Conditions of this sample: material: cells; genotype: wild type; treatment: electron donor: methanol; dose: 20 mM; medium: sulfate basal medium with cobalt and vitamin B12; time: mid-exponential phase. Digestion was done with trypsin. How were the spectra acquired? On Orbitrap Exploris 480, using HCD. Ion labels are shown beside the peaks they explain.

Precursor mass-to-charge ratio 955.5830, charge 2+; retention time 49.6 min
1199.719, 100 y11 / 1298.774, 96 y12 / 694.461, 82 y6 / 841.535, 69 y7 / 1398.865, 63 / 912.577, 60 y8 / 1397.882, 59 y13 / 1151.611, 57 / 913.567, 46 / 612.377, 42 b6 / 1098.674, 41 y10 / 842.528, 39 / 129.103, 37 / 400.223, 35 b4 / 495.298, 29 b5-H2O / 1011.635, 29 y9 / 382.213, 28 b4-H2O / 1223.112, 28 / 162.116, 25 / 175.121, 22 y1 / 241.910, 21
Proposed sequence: ALNTLVVTSVAFPLPVLR, 99%
Modifications: none
Elemental formula: C90H152N22O23
Matched intensity: 69%
Bonds covered: 10 of 17
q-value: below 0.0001
Protein: Heat resistance protein YfdX1 (C3Y92_06055, A0A4P6HIE6)
Residues: 202-219
Precursor neutral mass: 1909.151 Da
Residues whose order the peaks leave open: A1-T4, P13-L17